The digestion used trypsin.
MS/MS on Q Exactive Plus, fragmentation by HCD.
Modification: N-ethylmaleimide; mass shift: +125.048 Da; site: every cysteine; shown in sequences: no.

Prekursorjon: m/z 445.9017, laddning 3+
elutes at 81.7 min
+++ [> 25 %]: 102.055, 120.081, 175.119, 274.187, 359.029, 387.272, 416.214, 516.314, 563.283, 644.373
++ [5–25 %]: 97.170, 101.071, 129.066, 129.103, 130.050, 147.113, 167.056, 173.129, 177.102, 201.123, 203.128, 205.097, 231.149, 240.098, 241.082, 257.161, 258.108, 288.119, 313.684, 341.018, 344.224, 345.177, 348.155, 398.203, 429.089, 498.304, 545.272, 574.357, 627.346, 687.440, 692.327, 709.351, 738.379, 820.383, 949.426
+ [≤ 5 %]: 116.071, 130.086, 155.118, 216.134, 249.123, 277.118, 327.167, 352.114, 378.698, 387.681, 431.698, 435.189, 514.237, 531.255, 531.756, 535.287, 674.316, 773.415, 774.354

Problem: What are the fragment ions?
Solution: 101.07 (imm. Q) | 102.06 (imm. E) | 120.08 (imm. F) | 175.12 (y1) | 216.13 (b2) | 240.10 (internal-EQ-H2O) | 249.12 (internal-FE-CO) | 257.16 (y2-NH3) | 258.11 (internal-EQ) | 274.19 (y2) | 277.12 (internal-FE) | 288.12 (internal-SEA) | 313.68 (y5-H2O^2) | 327.17 (b3-H2O) | 345.18 (b3) | 348.16 (internal-EAF) | 378.70 (y6-NH3^2) | 387.27 (y3) | 398.20 (b4-H2O) | 416.21 (b4) | 435.19 (internal-SEAF) | 498.30 (y4-H2O) | 516.31 (y4) | 531.76 (b9^2) | 535.29 (a5) | 545.27 (b5-H2O) | 563.28 (b5) | 627.35 (y5-NH3) | 644.37 (y5) | 674.32 (b6-H2O) | 692.33 (b6) | 773.42 (y6) | 820.38 (b7) | 949.43 (b8)

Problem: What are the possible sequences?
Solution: KSEAFEQEIVR (secure)

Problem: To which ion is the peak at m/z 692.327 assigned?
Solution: m/z: 692.327 | Ion: b6 | Description: the first 6 residues (KSEAFE), charge 1+

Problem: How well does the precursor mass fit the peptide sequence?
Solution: The calculated m/z comes out at 445.9016, for an error of +0.2 ppm.